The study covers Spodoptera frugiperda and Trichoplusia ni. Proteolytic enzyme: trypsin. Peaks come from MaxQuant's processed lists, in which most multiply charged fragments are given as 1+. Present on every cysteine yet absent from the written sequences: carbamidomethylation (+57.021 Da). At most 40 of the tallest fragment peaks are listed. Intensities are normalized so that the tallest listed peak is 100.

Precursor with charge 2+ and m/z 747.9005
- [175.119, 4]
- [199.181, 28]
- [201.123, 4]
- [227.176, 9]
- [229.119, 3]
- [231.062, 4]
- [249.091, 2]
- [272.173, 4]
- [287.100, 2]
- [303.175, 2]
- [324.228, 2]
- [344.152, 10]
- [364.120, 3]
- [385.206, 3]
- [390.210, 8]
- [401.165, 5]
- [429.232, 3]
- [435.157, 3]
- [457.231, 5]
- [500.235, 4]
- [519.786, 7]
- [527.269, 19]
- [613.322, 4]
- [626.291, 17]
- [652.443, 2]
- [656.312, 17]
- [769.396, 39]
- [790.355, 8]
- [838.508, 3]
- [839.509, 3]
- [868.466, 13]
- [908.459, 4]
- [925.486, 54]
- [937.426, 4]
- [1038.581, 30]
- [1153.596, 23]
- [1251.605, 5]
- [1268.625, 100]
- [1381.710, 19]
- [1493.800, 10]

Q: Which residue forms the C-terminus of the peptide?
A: R = arginine.

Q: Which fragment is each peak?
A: 175.119 y1+; 199.181 a2+; 201.123 internal LN(+0.98)-CO; 227.176 b2+; 229.119 internal LN(+0.98); 231.062 internal N(+0.98)D; 303.175 y2+; 385.206 y6++; 390.210 y3+; 401.165 internal N(+0.98)DLG; 429.232 a4+; 457.231 b4+; 519.786 y9++; 527.269 y4+; 656.312 y5+; 769.396 y6+; 868.466 y7+; 908.459 y8-NH3+; 925.486 y8+; 1153.596 y10+; 1251.605 y11-NH3+; 1268.625 y11+; 1381.710 y12+

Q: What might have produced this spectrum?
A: LLN(+0.98)DLGVLEHSQR
Conf.: 99%

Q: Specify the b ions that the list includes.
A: b2 and b4.

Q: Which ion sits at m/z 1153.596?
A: m/z 1153.596: y10+, the last 10 residues (DLGVLEHSQR), charge 1+.

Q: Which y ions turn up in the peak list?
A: y1, y2, y3, y4, y5, y6, y7, y8, y9, y10, y11 and y12.

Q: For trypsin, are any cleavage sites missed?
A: None.